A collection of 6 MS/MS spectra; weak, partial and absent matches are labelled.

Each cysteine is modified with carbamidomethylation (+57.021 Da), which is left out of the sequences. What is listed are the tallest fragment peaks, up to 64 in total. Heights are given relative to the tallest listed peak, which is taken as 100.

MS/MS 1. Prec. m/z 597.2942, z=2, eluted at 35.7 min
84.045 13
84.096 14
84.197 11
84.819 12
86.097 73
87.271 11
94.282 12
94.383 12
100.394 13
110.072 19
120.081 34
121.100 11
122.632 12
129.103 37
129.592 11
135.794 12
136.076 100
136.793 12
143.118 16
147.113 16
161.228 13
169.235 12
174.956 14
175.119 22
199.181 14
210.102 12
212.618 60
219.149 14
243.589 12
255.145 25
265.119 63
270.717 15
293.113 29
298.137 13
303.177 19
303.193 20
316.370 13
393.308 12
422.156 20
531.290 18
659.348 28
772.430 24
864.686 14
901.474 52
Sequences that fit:
  YEELQVT(+27.99)AGR | fairly high
Taxon: Homo sapiens; Order taken from the database: Y1-E2, V6-T7, A8-G9
Peak annotations:
84.045	imm. E-H2O
86.097	imm. L/I
136.076	imm. Y
175.119	y_1+
265.119	a_2+
293.113	b_2+
303.177	y_3+
422.156	b_3+
531.290	y_5+
659.348	y_6+
772.430	y_7+
901.474	y_8+

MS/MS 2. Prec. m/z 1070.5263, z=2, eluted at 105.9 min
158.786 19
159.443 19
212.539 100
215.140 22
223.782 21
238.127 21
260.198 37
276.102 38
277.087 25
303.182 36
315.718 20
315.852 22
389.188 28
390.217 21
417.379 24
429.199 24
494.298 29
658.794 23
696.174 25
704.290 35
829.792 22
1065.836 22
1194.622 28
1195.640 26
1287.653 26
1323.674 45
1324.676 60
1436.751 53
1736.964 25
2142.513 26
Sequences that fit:
  ADLEM(+15.99)QIES(+27.99)LTEELAYLK | very low
  ADLEM(+15.99)QIESLT(+27.99)EELAYLK | very low
Positional isomers that this scan does not fully resolve.
Peak annotations (top candidate):
260.198	y_2+
389.188	int(M(+15.99)QI)
429.199	b_4+
494.298	y_4+
704.290	b_6+
1194.622	y_10+
1323.674	y_11+
1324.676	y_11+ iso1
1436.751	y_12+

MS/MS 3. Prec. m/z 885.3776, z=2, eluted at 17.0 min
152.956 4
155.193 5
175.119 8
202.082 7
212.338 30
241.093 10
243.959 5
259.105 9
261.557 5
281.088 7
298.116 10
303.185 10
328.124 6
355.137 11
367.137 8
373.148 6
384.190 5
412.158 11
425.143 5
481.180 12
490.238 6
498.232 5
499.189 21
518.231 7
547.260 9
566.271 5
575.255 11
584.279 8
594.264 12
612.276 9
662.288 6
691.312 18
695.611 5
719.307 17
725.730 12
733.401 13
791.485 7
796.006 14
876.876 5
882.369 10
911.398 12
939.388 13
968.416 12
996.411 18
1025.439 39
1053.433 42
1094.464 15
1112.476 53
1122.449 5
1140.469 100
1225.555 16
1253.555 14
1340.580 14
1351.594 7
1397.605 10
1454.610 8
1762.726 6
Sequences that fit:
  GGSGGGGSISGGGYGS(+27.99)GGGSGGR | low
  GGSGGGGSISGGGYGSGGGS(+27.99)GGR | low
Positional isomers that this scan does not fully resolve.
Taxon: Homo sapiens
Peak annotations (top candidate):
175.119	y_1+
202.082	b_3+
241.093	b_4-H2O+
259.105	b_4+
298.116	b_5-H2O+
355.137	b_6-H2O+
373.148	b_6+
412.158	b_7-H2O+
490.238	y_6+
499.189	b_8-H2O+
547.260	y_7+
612.276	b_9-H2O+
662.288	y_8+
719.307	y_9+
876.876	precursor-NH3++
882.369	y_10+
939.388	y_11+
996.411	y_12+
1053.433	y_13+
1122.449	y_14-H2O+
1140.469	y_14+
1253.555	y_15+
1340.580	y_16+
1397.605	y_17+
1454.610	y_18+

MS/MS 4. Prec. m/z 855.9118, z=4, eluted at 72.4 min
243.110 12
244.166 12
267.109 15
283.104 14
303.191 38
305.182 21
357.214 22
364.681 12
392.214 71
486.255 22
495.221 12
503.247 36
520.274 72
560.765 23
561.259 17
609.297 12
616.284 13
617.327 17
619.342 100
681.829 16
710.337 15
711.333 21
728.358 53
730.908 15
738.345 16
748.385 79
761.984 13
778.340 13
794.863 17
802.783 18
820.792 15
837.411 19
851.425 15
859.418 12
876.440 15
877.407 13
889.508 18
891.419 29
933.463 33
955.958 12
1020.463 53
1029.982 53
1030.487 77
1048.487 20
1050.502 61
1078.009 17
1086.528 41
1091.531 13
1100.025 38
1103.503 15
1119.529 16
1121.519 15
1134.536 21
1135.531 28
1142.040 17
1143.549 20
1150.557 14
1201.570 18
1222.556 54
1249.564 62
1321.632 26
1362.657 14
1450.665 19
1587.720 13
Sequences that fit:
  KDIENQYETQITQIEHEVSSS(+27.99)GQEVQSSAK | fairly high
Taxon: Homo sapiens; Order taken from the database: K1-I3, N5-Q6, T12-E15, S28-K30
Peak annotations:
243.110	int(NQ)
267.109	int(EH)
305.182	y_3+
357.214	b_3+
364.681	b_6++
392.214	y_4+
486.255	b_4+
495.221	int(EHEV)
503.247	y_5-NH3+
520.274	y_5+
561.259	b_9++
616.284	b_10-H2O++
619.342	y_6+
681.829	b_11++
711.333	b_6-NH3+
728.358	b_6+
748.385	y_7+
859.418	y_8-NH3+
876.440	y_8+
891.419	b_7+
933.463	y_9+
1020.463	b_8+
1029.982	y_19++
1030.487	y_10-H2O+
1048.487	y_10+
1050.502	b_17++
1078.009	y_20-NH3++
1086.528	y_20++
1091.531	b_18-NH3++
1100.025	b_18++
1103.503	b_9-H2O+
1121.519	b_9+
1134.536	b_19-H2O++
1135.531	y_11+
1142.040	y_21-NH3++
1143.549	b_19++
1150.557	y_21++
1222.556	y_12+
1249.564	b_10+
1321.632	y_13+
1362.657	b_11+
1450.665	y_14+
1587.720	y_15+

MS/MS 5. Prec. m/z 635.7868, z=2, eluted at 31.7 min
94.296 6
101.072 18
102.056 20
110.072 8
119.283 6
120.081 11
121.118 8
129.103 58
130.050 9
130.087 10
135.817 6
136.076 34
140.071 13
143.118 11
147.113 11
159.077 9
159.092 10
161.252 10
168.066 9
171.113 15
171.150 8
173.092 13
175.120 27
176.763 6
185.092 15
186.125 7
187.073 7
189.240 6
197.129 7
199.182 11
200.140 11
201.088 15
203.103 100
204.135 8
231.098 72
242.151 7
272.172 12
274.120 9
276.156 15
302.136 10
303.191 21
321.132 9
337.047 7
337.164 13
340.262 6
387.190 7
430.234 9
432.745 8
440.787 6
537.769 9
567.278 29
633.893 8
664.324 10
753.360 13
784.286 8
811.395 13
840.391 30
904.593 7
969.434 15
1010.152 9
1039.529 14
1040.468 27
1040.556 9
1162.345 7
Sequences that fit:
  TEAESWYQT(+27.99)K | fairly high
Taxon: Homo sapiens; Order taken from the database: T1-E2, Y7-Q8
Peak annotations:
101.072	imm. Q
102.056	imm. E
129.103	y_1-H2O+
130.087	y_1-NH3+
136.076	imm. Y
147.113	y_1+
159.092	imm. W
173.092	int(EA-CO)
201.088	int(EA)
203.103	a_2+
231.098	b_2+
274.120	int(SW)
276.156	y_2+
302.136	b_3+
387.190	y_3-NH3+
567.278	y_4+
753.360	y_5+
840.391	y_6+
969.434	y_7+
1040.468	y_8+

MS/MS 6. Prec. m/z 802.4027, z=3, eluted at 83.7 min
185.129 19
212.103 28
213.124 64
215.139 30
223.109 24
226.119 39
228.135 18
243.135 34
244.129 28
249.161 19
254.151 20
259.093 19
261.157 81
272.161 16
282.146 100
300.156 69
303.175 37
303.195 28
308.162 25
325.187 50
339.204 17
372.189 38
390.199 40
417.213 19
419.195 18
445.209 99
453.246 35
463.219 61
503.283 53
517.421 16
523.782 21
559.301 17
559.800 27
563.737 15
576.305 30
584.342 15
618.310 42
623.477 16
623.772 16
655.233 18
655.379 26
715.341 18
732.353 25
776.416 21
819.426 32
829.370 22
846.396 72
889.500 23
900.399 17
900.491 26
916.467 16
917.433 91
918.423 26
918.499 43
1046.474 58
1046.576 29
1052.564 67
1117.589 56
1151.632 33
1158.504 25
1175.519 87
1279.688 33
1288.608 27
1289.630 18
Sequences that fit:
  (+27.99)-LASYLDKVQALEEANNDLENK | fairly high
Taxon: Homo sapiens; Order taken from the database: L1-A2, D6-K7, N20-K21
Peak annotations:
185.129	a_2+
213.124	b_2+
215.139	int(LE-CO)
228.135	int(VQ)
243.135	int(LE)
244.129	y_2-NH3+
259.093	int(EE)
261.157	y_2+
272.161	a_3+
282.146	b_3-H2O+
300.156	b_3+
372.189	y_3-H2O+
390.199	y_3+
445.209	b_4-H2O+
463.219	b_4+
503.283	y_4+
523.782	b_9++
559.301	b_10++
576.305	b_5+
618.310	y_5+
732.353	y_6+
819.426	b_7+
829.370	y_7-NH3+
846.396	y_7+
900.399	y_8-NH3+
900.491	b_8-H2O+
917.433	y_8+
918.499	b_8+
1046.474	y_9+
1117.589	b_10+
1175.519	y_10+
1288.608	y_11+

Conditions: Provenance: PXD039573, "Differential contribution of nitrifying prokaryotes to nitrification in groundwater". Organism: Escherichia coli. The digesting enzyme was trypsin. Spectra from Q Exactive HF, fragmentation method HCD.